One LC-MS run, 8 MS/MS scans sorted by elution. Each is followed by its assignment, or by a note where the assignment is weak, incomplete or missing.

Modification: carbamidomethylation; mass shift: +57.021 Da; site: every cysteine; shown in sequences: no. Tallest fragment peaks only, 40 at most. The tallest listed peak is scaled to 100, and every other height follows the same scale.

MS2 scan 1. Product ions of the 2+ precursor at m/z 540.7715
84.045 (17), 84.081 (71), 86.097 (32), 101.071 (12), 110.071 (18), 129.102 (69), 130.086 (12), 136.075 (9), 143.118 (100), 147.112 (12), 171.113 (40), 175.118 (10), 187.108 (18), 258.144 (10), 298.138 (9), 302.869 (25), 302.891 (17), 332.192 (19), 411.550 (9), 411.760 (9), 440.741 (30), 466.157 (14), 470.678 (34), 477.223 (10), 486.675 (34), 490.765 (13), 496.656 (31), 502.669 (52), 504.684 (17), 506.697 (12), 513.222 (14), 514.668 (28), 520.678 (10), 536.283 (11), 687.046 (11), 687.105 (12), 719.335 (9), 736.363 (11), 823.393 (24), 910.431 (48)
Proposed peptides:
1) AVSSQM(+31.99)IGQK (confidence 0.90)
Precursor error: +0.3 ppm; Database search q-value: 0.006
Peak identities:
84.045 17 imm(Q-NH3)
84.081 71 imm(K-NH3)
86.097 32 imm(L/I)
101.071 12 imm(Q)
110.071 18 ?
129.102 69 y1-H2O
130.086 12 y1-NH3
136.075 9 ?
143.118 100 a2
147.112 12 y1
171.113 40 b2
175.118 10 ?
187.108 18 ?
258.144 10 b3
298.138 9 ?
302.869 25 ?
302.891 17 ?
332.192 19 y3
411.550 9 ?
411.760 9 ?
440.741 30 ?
466.157 14 SSQM(+31.99) internal
470.678 34 ?
477.223 10 ?
486.675 34 ?
490.765 13 ?
496.656 31 ?
502.669 52 ?
504.684 17 ?
506.697 12 ?
513.222 14 ?
514.668 28 ?
520.678 10 ?
536.283 11 ?
687.046 11 ?
687.105 12 ?
719.335 9 y6-NH3
736.363 11 y6
823.393 24 y7
910.431 48 y8

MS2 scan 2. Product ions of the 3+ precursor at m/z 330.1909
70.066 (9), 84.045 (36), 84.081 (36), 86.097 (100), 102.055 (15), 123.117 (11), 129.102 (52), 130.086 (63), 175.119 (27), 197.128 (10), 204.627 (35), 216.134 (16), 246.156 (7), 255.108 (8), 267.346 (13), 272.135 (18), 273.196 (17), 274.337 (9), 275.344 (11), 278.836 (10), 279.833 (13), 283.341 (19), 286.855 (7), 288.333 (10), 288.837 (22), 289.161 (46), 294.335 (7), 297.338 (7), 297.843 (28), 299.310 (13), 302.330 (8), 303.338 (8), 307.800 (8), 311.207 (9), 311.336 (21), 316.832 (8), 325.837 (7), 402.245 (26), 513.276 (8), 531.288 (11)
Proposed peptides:
1) SKLQELNR isolated at M+1 (confidence 0.99)
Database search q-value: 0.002
Peak identities:
70.066 9 ?
84.045 36 imm(E-H2O)
84.081 36 imm(K-NH3)
86.097 100 imm(L/I)
102.055 15 imm(E)
123.117 11 ?
129.102 52 ?
130.086 63 ?
175.119 27 y1
197.128 10 ?
204.627 35 ?
216.134 16 b2
246.156 7 ?
255.108 8 ?
267.346 13 ?
272.135 18 y2-NH3
273.196 17 ?
274.337 9 ?
275.344 11 ?
278.836 10 ?
279.833 13 ?
283.341 19 ?
286.855 7 ?
288.333 10 ?
288.837 22 ?
289.161 46 y2
294.335 7 ?
297.338 7 ?
297.843 28 ?
299.310 13 ?
302.330 8 ?
303.338 8 ?
307.800 8 ?
311.207 9 b3-H2O
311.336 21 ?
316.832 8 ?
325.837 7 ?
402.245 26 y3
513.276 8 y4-H2O
531.288 11 y4

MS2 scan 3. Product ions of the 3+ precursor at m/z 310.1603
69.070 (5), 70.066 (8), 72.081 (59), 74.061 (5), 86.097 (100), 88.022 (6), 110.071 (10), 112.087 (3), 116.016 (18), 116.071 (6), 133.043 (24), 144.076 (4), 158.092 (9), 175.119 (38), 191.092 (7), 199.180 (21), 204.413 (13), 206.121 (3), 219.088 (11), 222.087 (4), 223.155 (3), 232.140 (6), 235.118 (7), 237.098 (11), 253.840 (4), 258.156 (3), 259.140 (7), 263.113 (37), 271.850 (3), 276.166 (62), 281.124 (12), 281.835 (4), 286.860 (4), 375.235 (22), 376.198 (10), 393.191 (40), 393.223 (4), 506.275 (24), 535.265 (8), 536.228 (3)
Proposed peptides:
1) (+42.01)-THICVTR (confidence 0.90)
Precursor error: -0.6 ppm; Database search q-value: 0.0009
Peak identities:
69.070 5 ?
70.066 8 ?
72.081 59 imm(V)
74.061 5 imm(T)
86.097 100 imm(L/I)
88.022 6 ?
110.071 10 imm(H)
112.087 3 imm(R-NH3)
116.016 18 ?
116.071 6 a1
133.043 24 imm(C(cam))
144.076 4 ?
158.092 9 y1-NH3
175.119 38 y1
191.092 7 ?
199.180 21 ?
204.413 13 ?
206.121 3 ?
219.088 11 ?
222.087 4 ?
223.155 3 ?
232.140 6 ?
235.118 7 ?
237.098 11 ?
253.840 4 ?
258.156 3 y2-H2O
259.140 7 y2-NH3
263.113 37 b2-H2O
271.850 3 ?
276.166 62 y2
281.124 12 b2
281.835 4 ?
286.860 4 ?
375.235 22 y3
376.198 10 b3-H2O
393.191 40 ?
393.223 4 ?
506.275 24 ?
535.265 8 y4
536.228 3 b4-H2O

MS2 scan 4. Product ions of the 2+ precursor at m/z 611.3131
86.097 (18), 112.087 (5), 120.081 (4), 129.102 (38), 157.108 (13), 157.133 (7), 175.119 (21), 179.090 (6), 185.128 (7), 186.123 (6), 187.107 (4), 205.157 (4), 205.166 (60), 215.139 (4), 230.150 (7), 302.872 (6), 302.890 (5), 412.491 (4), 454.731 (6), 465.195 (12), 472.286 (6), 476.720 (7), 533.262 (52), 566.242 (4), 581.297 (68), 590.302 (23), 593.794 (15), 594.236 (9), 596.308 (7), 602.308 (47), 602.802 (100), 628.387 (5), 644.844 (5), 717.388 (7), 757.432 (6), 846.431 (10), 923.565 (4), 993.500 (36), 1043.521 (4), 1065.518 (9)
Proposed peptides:
1) ALEEERPSLR with a sodium ion in place of a proton (+21.982 Da) (unlocalised) (confidence 0.70)
Peak identities:
86.097 18 imm(L/I)
112.087 5 imm(R-NH3)
120.081 4 ?
129.102 38 ?
157.108 13 y1-H2O
157.133 7 a2
175.119 21 y1
179.090 6 ?
185.128 7 b2
186.123 6 ?
187.107 4 ?
205.157 4 ?
205.166 60 ?
215.139 4 ?
230.150 7 ?
302.872 6 ?
302.890 5 ?
412.491 4 ?
454.731 6 ?
465.195 12 b4
472.286 6 y4
476.720 7 ?
533.262 52 ?
566.242 4 a5
581.297 68 ?
590.302 23 ?
593.794 15 ?
594.236 9 b5
596.308 7 ?
602.308 47 prec-H2O++
602.802 100 prec-NH3++
628.387 5 y5
644.844 5 ?
717.388 7 ?
757.432 6 y6
846.431 10 ?
923.565 4 ?
993.500 36 ?
1043.521 4 ?
1065.518 9 ?

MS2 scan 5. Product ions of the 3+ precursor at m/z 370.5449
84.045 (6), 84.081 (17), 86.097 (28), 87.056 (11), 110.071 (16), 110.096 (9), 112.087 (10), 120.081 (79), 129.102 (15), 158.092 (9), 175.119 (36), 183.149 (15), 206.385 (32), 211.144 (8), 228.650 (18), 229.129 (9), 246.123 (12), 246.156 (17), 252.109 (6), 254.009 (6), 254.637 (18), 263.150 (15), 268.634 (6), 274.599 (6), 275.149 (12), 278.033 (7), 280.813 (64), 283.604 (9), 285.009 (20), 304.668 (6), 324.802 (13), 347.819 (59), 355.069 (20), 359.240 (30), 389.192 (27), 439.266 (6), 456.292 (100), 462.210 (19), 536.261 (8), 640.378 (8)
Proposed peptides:
1) (+26.02)-KHNFTPLAR (confidence 0.75)
Peak identities:
84.045 6 ?
84.081 17 imm(K-NH3)
86.097 28 imm(L/I)
87.056 11 imm(N)
110.071 16 imm(H)
110.096 9 ?
112.087 10 imm(R-NH3)
120.081 79 imm(F)
129.102 15 ?
158.092 9 y1-NH3
175.119 36 y1
183.149 15 PL-CO internal
206.385 32 ?
211.144 8 PL internal
228.650 18 y4++
229.129 9 y2-NH3
246.123 12 ?
246.156 17 y2
252.109 6 HN internal
254.009 6 ?
254.637 18 ?
263.150 15 ?
268.634 6 b4-NH3++
274.599 6 ?
275.149 12 b2-NH3
278.033 7 ?
280.813 64 ?
283.604 9 ?
285.009 20 ?
304.668 6 ?
324.802 13 ?
347.819 59 ?
355.069 20 ?
359.240 30 y3
389.192 27 b3-NH3
439.266 6 y4-NH3
456.292 100 y4
462.210 19 ?
536.261 8 b4-NH3
640.378 8 ?

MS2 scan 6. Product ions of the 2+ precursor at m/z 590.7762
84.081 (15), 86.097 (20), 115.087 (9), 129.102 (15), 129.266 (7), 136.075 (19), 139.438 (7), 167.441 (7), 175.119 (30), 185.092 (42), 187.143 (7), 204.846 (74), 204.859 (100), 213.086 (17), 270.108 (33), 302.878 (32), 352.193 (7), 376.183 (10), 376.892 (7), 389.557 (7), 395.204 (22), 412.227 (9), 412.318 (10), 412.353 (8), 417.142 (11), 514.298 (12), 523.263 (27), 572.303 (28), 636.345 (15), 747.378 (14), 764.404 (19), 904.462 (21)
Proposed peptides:
1) (+26.02)-DAGM(+15.99)QLQGYR (confidence 0.85)
Precursor error: +3.0 ppm; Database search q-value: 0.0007
Peak identities:
84.081 15 ?
86.097 20 imm(L/I)
115.087 9 ?
129.102 15 ?
129.266 7 ?
136.075 19 imm(Y)
139.438 7 ?
167.441 7 ?
175.119 30 y1
185.092 42 a2
187.143 7 ?
204.846 74 ?
204.859 100 ?
213.086 17 b2
270.108 33 b3
302.878 32 ?
352.193 7 ?
376.183 10 ?
376.892 7 ?
389.557 7 ?
395.204 22 y3
412.227 9 ?
412.318 10 ?
412.353 8 ?
417.142 11 b4
514.298 12 ?
523.263 27 y4
572.303 28 ?
636.345 15 y5
747.378 14 y6-NH3
764.404 19 y6
904.462 21 y8-CH4SO

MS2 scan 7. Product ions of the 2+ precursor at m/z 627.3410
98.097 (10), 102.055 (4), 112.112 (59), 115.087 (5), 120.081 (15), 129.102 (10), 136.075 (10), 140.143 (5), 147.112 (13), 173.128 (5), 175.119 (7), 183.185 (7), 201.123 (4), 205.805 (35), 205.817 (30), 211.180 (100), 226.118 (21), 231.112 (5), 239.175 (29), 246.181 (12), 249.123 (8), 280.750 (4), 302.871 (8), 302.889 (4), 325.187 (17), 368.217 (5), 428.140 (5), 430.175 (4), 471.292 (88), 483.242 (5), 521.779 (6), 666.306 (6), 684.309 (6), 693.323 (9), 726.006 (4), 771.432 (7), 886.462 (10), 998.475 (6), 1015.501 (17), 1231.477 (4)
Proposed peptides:
1) (+26.02)-VLEDNSVPQVK (confidence 0.85)
Precursor error: +0.9 ppm; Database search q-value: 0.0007
Peak identities:
98.097 10 a1
102.055 4 imm(E)
112.112 59 ?
115.087 5 ?
120.081 15 ?
129.102 10 y1-H2O
136.075 10 ?
140.143 5 ?
147.112 13 y1
173.128 5 ?
175.119 7 ?
183.185 7 ?
201.123 4 ?
205.805 35 ?
205.817 30 ?
211.180 100 a2
226.118 21 PQ internal
231.112 5 ?
239.175 29 b2
246.181 12 y2
249.123 8 ?
280.750 4 ?
302.871 8 ?
302.889 4 ?
325.187 17 VPQ internal
368.217 5 b3
428.140 5 ?
430.175 4 ?
471.292 88 y4
483.242 5 b4
521.779 6 ?
666.306 6 b6-H2O
684.309 6 b6
693.323 9 ?
726.006 4 ?
771.432 7 y7
886.462 10 y8
998.475 6 y9-NH3
1015.501 17 y9
1231.477 4 ?

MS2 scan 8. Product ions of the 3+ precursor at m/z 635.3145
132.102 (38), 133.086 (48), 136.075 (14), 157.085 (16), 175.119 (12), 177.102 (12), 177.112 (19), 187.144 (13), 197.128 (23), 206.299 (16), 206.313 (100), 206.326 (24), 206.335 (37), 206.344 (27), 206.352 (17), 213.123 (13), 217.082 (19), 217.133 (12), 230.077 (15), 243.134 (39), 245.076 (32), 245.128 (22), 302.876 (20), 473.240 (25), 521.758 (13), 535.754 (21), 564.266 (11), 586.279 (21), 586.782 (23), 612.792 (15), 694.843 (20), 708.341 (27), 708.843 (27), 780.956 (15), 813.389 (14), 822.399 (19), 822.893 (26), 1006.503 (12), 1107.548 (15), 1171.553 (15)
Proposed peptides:
1) KSM(+15.99)AASGNLGHTPFLDEL (confidence 0.40)
Peak identities:
132.102 38 y1
133.086 48 ?
136.075 14 ?
157.085 16 ?
175.119 12 ?
177.102 12 ?
177.112 19 ?
187.144 13 ?
197.128 23 ?
206.299 16 ?
206.313 100 ?
206.326 24 ?
206.335 37 ?
206.344 27 ?
206.352 17 ?
213.123 13 ?
217.082 19 ?
217.133 12 ?
230.077 15 ?
243.134 39 y2-H2O
245.076 32 ?
245.128 22 ?
302.876 20 ?
473.240 25 PFLD internal
521.758 13 ?
535.754 21 b11++
564.266 11 ?
586.279 21 b12++
586.782 23 b12++ isotope
612.792 15 ?
694.843 20 ?
708.341 27 b14++
708.843 27 b14++ isotope
780.956 15 ?
813.389 14 b16-H2O++
822.399 19 b16++
822.893 26 b16++ isotope
1006.503 12 b11-CH4SO
1107.548 15 b12-CH4SO
1171.553 15 b12

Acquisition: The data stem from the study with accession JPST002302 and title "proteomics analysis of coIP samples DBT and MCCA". The analysed material came from Mus musculus. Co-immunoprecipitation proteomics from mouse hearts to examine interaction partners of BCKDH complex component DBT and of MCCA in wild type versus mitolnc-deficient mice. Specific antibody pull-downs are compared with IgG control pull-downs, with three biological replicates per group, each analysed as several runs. Protein cleavage by trypsin. The measurements used Q Exactive as the mass spectrometer and HCD for fragmentation.